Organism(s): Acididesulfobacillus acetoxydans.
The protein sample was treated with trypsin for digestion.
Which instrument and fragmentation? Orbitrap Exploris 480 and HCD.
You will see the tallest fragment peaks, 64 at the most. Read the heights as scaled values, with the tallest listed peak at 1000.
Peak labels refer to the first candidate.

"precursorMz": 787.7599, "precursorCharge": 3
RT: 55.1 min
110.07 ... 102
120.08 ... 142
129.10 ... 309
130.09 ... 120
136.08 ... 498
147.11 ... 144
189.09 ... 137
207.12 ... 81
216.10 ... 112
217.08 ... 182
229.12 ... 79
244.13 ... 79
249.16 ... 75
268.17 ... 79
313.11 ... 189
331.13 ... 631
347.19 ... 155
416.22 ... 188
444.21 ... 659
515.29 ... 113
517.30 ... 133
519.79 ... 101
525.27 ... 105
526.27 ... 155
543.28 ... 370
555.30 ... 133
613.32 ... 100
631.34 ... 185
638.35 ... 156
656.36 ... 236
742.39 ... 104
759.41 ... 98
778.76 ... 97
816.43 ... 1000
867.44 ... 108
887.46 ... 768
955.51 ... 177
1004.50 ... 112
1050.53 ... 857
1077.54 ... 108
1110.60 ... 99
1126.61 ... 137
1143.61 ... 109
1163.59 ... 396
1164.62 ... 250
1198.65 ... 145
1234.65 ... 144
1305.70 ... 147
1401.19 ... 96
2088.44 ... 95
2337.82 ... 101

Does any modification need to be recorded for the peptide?
No, none.

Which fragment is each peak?
129.10 [y1-H2O]; 130.09 [y1-NH3]; 136.08 [Imm-Y]; 147.11 [y1]; 189.09 [a2]; 216.10 [internal TN]; 217.08 [b2]; 229.12 [internal LD]; 244.13 [internal ATA]; 313.11 [b3-H2O]; 331.13 [b3]; 347.19 [y3]; 416.22 [a4]; 444.21 [b4]; 515.29 [a5]; 517.30 [y5]; 525.27 [b5-H2O]; 543.28 [b5]; 631.34 [y6]; 638.35 [b6-H2O]; 656.36 [b6]; 759.41 [y7]; 816.43 [y8]; 887.46 [y9]; 955.51 [b9]; 1050.53 [y10]; 1198.65 [b12]; 1234.65 [y12]; 1305.70 [y13]

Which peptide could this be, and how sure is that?
DTNLVLDLATAALYAGQNGLAEK
How sure: good, 90%